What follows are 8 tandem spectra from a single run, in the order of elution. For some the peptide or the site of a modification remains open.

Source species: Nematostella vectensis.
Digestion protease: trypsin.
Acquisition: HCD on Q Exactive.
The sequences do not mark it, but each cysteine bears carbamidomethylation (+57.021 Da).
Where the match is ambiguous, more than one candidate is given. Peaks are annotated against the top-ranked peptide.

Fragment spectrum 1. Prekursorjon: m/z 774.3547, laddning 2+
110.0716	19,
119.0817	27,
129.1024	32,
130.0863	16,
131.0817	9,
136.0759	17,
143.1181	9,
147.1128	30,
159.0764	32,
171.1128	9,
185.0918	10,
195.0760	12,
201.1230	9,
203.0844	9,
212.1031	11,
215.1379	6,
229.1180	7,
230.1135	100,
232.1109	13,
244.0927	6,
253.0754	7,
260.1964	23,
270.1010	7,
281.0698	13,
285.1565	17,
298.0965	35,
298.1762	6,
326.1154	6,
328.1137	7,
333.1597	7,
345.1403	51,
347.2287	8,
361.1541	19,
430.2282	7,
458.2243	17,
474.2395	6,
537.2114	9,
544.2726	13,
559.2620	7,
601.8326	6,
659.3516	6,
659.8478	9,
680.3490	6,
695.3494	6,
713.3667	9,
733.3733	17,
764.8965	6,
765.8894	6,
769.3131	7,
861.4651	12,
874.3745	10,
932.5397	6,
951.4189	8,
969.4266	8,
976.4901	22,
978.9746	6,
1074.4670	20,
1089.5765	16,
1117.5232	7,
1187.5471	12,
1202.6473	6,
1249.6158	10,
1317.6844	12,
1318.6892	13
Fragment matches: immonium H = 110.0716, a(2) = 131.0817, b(2) = 159.0764, y(2)-H2O = 201.1230, b(3)-H2O = 212.1031, b(3) = 230.1135, a(4) = 333.1597, b(4) = 361.1541, b(5) = 474.2395, y(5) = 544.2726, y(9)-H2O = 969.4266, y(10) = 1074.4670, y(11) = 1187.5471
Assignment: SAAMLSNAEEHTSLS (high)

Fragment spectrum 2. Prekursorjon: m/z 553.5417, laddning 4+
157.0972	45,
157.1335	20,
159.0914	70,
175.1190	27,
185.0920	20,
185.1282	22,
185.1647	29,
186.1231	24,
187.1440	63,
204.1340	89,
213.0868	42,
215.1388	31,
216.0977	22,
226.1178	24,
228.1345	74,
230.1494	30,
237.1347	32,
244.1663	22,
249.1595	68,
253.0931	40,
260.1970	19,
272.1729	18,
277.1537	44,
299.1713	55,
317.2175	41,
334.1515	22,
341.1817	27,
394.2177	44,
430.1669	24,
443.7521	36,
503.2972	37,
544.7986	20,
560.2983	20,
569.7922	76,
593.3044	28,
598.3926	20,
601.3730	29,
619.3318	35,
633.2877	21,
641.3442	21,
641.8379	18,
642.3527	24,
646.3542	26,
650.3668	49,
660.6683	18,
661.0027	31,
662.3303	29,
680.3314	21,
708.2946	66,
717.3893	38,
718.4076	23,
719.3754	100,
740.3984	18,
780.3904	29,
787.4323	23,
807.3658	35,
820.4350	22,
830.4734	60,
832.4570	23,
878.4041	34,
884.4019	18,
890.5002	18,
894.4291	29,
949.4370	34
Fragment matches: immonium W = 159.0914, y(2)-H2O = 186.1231, y(2) = 204.1340, b(2) = 230.1494, y(3) = 317.2175, y(6)++ = 394.2177, y(7)++ = 443.7521, y(4) = 503.2972, y(9)++ = 569.7922, y(10)++ = 619.3318, y(5) = 650.3668, y(16)+++ = 660.6683, y(16)+++ isotope = 661.0027, b(11)++ = 662.3303, y(12)++ = 740.3984, b(13)++ = 780.3904, y(6) = 787.4323
Assignment: TKKENEELVHDVHFWIGK with an M+2 precursor (very high)

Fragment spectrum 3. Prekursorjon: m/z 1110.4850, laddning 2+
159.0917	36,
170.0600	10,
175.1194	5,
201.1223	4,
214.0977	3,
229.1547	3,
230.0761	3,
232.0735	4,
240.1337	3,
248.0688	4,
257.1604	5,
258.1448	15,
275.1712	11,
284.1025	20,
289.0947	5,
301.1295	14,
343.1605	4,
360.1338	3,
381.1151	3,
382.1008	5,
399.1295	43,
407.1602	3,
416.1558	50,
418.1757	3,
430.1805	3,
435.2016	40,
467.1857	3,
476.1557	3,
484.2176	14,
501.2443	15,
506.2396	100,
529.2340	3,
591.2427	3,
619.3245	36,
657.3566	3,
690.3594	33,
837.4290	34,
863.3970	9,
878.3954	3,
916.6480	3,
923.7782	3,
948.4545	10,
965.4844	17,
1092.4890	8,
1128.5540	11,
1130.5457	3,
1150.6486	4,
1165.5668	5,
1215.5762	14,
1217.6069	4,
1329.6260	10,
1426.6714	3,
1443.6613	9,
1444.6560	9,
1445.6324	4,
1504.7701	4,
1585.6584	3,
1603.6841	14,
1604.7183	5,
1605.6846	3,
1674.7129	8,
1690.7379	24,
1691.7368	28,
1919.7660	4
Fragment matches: immonium W = 159.0917, int. IS = 201.1223, int. ND = 230.0761, int. AC = 232.0735, int. SC = 248.0688, y(2)-H2O = 257.1604, y(2)-NH3 = 258.1448, y(2) = 275.1712, b(2)-NH3 = 284.1025, int. CQ = 289.0947, b(2) = 301.1295, int. NDI = 343.1605, int. ACQ = 360.1338, b(3)-NH3 = 399.1295, b(3) = 416.1558, y(3)-NH3 = 418.1757, y(3) = 435.2016, int. SCNN = 476.1557, a(4) = 501.2443, y(4) = 506.2396, b(4) = 529.2340, y(5) = 619.3245, y(6) = 690.3594, y(7) = 837.4290, y(8)-NH3 = 948.4545, y(8) = 965.4844, y(9) = 1128.5540, y(10) = 1215.5762, y(11) = 1329.6260, y(12) = 1443.6613, y(12) isotope = 1444.6560, y(13) = 1603.6841, y(14) = 1690.7379, y(14) isotope = 1691.7368
Assignment: WNDISCNNSYQFAIACQK with an M+1 precursor (very high)

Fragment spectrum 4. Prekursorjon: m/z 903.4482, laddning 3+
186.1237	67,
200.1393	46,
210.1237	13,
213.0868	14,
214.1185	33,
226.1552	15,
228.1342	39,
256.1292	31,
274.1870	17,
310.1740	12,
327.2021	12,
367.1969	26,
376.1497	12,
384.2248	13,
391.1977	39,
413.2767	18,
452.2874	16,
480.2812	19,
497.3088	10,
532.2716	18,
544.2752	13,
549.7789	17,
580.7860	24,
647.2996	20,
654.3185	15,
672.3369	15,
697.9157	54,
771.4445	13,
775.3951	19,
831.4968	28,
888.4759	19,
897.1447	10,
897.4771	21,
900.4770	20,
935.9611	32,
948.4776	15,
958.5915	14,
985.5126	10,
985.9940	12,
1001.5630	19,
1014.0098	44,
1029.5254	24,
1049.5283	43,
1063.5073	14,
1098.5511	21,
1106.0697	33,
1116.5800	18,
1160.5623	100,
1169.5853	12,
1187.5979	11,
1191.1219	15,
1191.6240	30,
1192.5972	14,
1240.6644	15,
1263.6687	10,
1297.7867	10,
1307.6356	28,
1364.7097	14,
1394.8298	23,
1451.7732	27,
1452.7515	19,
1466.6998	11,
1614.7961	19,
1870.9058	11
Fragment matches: a(2) = 186.1237, b(2) = 214.1185, int. PDY = 376.1497, y(4) = 544.2752, y(9)++ = 580.7860, y(10)++ = 654.3185, y(5) = 672.3369, y(7) = 948.4776, y(8) = 1063.5073, y(9) = 1160.5623, y(10) = 1307.6356
Assignment: NVPKPVTTFEESAFPDYIQSYFK with an M+1 precursor (high)

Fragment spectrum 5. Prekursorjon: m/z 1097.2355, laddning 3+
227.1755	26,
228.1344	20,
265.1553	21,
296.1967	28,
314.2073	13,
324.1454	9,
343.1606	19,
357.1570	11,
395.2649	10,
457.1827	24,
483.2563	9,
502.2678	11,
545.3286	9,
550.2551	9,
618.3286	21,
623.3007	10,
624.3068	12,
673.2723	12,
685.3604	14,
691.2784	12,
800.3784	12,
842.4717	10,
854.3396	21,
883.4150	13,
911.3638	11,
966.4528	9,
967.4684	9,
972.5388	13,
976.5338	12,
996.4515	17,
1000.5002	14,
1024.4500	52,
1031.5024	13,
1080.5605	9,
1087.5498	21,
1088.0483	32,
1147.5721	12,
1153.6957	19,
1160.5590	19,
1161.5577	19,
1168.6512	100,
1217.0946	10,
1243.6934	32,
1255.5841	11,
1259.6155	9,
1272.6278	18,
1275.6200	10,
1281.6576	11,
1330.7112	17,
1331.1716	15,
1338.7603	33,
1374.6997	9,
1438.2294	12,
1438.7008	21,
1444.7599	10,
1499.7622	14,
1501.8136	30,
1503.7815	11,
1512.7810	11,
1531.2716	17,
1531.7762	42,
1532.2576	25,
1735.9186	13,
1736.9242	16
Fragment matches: b(2) = 227.1755, y(2) = 265.1553, b(3)-H2O = 296.1967, b(3) = 314.2073, b(4)-H2O = 395.2649, y(5) = 685.3604, y(6) = 800.3784, y(8) = 1000.5002, b(11)-H2O = 1080.5605, y(9) = 1147.5721, y(21)++ = 1217.0946, y(22)-NH3++ = 1272.6278, y(10) = 1275.6200, y(11) = 1374.6997, y(25)++ = 1438.2294, b(27)-NH3++ = 1503.7815, y(27)++ = 1531.2716, y(27)++ isotope = 1531.7762
Assignment: IISVSQVQGGEPVKFSQEVQFTVDKYEFV with an M+2 precursor (moderate)

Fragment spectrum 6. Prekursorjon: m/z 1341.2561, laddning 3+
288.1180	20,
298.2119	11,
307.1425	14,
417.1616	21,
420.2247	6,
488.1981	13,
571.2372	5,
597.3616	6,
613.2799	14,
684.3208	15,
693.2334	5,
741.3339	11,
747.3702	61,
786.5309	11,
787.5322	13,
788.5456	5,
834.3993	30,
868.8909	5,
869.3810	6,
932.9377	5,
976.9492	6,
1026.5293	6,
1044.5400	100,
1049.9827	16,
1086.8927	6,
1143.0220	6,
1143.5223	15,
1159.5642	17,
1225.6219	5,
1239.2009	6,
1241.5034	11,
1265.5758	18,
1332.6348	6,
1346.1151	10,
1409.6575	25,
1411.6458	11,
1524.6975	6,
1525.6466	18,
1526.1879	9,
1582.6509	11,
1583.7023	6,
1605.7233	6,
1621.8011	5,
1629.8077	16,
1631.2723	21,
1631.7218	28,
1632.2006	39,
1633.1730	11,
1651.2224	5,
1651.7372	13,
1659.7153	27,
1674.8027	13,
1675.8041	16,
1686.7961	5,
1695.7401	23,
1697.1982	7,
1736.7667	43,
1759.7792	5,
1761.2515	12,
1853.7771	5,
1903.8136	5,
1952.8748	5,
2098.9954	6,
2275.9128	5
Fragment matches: int. TGE = 288.1180, y(2) = 307.1425, int. TGEE = 417.1616, y(3) = 420.2247, b(6)-H2O = 613.2799, b(7)-H2O = 684.3208, int. PDDSYD = 693.2334, b(8)-H2O = 741.3339, y(6) = 747.3702, y(7) = 834.3993, y(15)++ = 868.8909, y(16)++ = 932.9377, y(9)-H2O = 1026.5293, y(9) = 1044.5400, y(18)++ = 1049.9827, y(19)++ = 1143.0220, y(19)++ isotope = 1143.5223, y(10) = 1159.5642, y(22)++ = 1346.1151, y(12) = 1409.6575, y(13) = 1524.6975, y(26)++ = 1582.6509, y(28)-NH3++ = 1651.2224, y(28)-NH3++ isotope = 1651.7372, y(28)++ = 1659.7153, y(15) = 1736.7667, y(30)++ = 1759.7792, y(18) = 2098.9954
Assignment: TITGEEAGPDNDEYGWWFSKPDDSYDPLSPTELCK with an M+2 precursor (high)

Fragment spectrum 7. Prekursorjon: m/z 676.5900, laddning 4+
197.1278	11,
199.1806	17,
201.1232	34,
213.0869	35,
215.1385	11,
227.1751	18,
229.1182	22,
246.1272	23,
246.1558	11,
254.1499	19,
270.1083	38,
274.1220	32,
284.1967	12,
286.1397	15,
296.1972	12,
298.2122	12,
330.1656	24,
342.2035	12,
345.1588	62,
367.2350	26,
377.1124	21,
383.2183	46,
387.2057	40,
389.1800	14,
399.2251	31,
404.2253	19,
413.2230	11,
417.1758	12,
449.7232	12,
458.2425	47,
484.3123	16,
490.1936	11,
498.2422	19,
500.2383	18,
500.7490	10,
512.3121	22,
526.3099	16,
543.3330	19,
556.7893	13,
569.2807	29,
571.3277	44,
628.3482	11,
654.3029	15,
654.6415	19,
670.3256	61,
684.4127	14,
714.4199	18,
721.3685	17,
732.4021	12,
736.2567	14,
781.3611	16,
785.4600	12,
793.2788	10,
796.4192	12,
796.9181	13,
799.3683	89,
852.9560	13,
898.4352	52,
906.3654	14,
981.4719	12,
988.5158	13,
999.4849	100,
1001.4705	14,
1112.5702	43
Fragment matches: int. IT-H2O = 197.1278, int. LL-CO = 199.1806, int. TV = 201.1232, int. PD = 213.0869, int. IT = 215.1385, int. LL = 227.1751, int. DI = 229.1182, int. LC-CO = 246.1272, y(2) = 246.1558, int. GPD = 270.1083, int. LC = 274.1220, int. LLG = 284.1967, int. TDI = 330.1656, int. DII = 342.2035, b(3) = 345.1588, int. CTD = 377.1124, y(3) = 383.2183, int. LCL = 387.2057, int. GPDF = 417.1758, y(8)++ = 449.7232, b(4) = 458.2425, int. CTDI = 490.1936, y(4) = 498.2422, a(5) = 543.3330, y(10)++ = 556.7893, y(5) = 569.2807, b(5) = 571.3277, y(17)+++ = 654.3029, y(17)+++ isotope = 654.6415, y(6) = 670.3256, b(6) = 684.4127, y(13)++ = 721.3685, int. PDFCTD = 736.2567, y(7)-H2O = 781.3611, y(7) = 799.3683, y(8) = 898.4352, y(9)-H2O = 981.4719, y(9) = 999.4849, y(10) = 1112.5702
Assignment: ALCLLLGPDFCTDIITVETADHAR with an M+2 precursor (very high)

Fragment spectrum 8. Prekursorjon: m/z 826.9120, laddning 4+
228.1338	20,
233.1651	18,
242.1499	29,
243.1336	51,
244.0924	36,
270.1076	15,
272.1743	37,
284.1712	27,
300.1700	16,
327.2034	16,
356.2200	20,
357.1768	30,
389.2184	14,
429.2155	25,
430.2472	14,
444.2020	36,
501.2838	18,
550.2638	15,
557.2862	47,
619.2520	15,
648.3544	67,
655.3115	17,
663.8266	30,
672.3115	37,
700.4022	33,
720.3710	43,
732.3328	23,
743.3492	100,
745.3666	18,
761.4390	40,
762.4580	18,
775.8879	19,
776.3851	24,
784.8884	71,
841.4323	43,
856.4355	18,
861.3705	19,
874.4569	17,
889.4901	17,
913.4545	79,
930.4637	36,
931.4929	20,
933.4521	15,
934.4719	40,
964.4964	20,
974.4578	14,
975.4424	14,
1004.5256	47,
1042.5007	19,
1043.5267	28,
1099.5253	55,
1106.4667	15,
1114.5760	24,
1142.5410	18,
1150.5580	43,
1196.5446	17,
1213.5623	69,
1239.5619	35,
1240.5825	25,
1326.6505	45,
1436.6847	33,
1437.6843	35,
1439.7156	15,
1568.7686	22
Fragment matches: int. LN = 228.1338, int. IQ = 242.1499, int. IE = 243.1336, int. QD = 244.0924, int. PDG = 270.1076, int. WI-CO = 272.1743, y(2) = 284.1712, int. WI = 300.1700, int. IEI = 356.2200, int. IQD = 357.1768, int. FIQ = 389.2184, int. WIE = 429.2155, b(4) = 430.2472, y(3) = 444.2020, b(5) = 501.2838, y(10)++ = 550.2638, y(4) = 557.2862, int. PDGYW = 619.2520, b(6) = 648.3544, y(12)-NH3++ = 655.3115, y(12)++ = 663.8266, y(5) = 672.3115, y(13)++ = 720.3710, int. PDGYWI = 732.3328, y(6) = 743.3492, b(7) = 761.4390, y(14)-H2O++ = 775.8879, y(14)-NH3++ = 776.3851, y(14)++ = 784.8884, y(15)++ = 841.4323, y(7) = 856.4355, b(8) = 889.4901, y(8) = 913.4545, y(16)++ = 934.4719, b(9) = 1004.5256, y(9) = 1042.5007, y(10) = 1099.5253, y(20)++ = 1150.5580, y(11)-NH3 = 1196.5446, y(11) = 1213.5623, y(12) = 1326.6505, b(13) = 1436.6847, y(25)++ = 1437.6843, y(13) = 1439.7156, y(14) = 1568.7686
Assignment: MKGIAFIQDPDGYWIEILNGEGIADICHK with an M+1 precursor (very high)